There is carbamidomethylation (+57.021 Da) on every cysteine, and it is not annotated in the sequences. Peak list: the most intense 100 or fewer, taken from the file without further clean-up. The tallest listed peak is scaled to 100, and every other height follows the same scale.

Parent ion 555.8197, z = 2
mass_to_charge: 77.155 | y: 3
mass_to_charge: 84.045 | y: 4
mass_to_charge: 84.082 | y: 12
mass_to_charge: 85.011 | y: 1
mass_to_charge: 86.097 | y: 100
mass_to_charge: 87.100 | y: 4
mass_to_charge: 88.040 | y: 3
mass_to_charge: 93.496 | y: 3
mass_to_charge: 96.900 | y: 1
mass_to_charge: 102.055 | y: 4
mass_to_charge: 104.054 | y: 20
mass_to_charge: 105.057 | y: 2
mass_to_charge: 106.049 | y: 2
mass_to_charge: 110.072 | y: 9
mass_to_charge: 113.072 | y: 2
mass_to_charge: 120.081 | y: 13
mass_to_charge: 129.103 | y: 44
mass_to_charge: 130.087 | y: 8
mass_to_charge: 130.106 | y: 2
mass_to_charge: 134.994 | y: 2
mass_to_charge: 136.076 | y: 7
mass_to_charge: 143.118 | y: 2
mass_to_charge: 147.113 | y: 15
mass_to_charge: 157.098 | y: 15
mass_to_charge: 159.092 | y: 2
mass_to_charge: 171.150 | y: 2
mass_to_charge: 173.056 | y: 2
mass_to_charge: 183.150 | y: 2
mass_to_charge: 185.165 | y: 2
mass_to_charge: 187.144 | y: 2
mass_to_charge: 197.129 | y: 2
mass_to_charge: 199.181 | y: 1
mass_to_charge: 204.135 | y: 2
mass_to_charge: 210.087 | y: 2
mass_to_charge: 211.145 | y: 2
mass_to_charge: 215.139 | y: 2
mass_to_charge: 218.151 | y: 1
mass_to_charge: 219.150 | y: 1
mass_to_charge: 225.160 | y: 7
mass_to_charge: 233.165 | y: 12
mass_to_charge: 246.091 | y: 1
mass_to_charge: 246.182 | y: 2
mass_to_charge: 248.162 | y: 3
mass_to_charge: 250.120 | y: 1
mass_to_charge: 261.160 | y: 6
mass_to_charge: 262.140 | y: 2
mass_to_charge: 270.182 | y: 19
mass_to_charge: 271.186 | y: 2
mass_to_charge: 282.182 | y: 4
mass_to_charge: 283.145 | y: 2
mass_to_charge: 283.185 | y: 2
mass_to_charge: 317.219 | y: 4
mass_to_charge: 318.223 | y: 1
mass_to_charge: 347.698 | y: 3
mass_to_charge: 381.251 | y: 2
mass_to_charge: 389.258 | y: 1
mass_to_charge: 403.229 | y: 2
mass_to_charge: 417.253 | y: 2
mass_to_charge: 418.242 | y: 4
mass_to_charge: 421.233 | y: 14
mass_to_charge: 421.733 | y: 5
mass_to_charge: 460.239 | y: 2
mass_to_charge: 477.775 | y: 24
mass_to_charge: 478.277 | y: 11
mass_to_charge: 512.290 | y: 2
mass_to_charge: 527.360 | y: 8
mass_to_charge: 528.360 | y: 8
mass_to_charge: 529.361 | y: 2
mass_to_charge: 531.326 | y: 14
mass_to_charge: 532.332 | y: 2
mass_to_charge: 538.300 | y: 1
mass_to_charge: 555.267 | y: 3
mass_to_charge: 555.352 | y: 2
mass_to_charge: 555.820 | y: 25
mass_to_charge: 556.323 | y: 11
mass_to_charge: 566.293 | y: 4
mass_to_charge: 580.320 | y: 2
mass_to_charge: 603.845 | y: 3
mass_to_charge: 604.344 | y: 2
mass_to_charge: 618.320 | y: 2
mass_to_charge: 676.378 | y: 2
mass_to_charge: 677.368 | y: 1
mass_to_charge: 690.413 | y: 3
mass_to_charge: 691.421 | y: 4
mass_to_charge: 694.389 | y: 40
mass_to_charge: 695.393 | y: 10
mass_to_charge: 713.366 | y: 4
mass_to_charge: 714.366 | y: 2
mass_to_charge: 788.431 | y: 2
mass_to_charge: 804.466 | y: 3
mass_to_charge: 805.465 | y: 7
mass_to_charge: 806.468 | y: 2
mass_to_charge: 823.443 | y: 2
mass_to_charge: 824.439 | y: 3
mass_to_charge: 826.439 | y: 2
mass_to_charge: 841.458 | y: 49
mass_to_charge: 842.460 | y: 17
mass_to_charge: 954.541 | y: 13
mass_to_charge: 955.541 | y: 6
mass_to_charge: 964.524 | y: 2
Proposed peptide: GVIFYLRDK
Reliability: high
Alternative assignments: nothing close
Formula: C53H83N13O13; Monoisotopic mass: 1109.6233 Da; Precursor mass error: +1.4 ppm; Explained intensity: 74%; Bond coverage: 7 of 8; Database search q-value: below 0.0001; Neutral mass: 1109.625 Da
Identified fragments: 147.113 is y1; 262.140 is y2; 418.242 is y3; 531.326 is y4; 694.389 is y5; 347.698 is y5(2+); 841.458 is y6; 421.233 is y6(2+); 954.541 is y7; 477.775 is y7(2+); 157.098 is b2; 270.182 is b3; 417.253 is b4; 964.524 is b8; 130.087 is y1-NH3; 676.378 is y5-H2O; 677.368 is y5-NH3; 823.443 is y6-H2O; 824.439 is y6-NH3; 129.103 is a2; 389.258 is a4; 555.820 is precursor(2+); 233.165 is int. IF-CO; 261.160 is int. IF; 84.082 is K-NH3 immonium; 86.097 is L/I immonium; 88.040 is D immonium; 120.081 is F immonium; 136.076 is Y immonium; 87.100 is L/I immonium iso1; 130.106 is a2 iso1; 271.186 is b3 iso1; 421.733 is y6(2+) iso1; 478.277 is y7(2+) iso1; 532.332 is y4 iso1; 556.323 is precursor(2+) iso1; 695.393 is y5 iso1; 842.460 is y6 iso1; 955.541 is y7 iso1

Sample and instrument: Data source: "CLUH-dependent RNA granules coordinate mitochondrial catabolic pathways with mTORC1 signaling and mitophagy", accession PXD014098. Organism: Mus musculus. Conditions of this sample: material: primary hepatocytes; genotype: liver-specific Cluh knockout. Enzyme used for proteolysis: trypsin. The peptide ions were fragmented by HCD; the mass spectrometer was Q Exactive.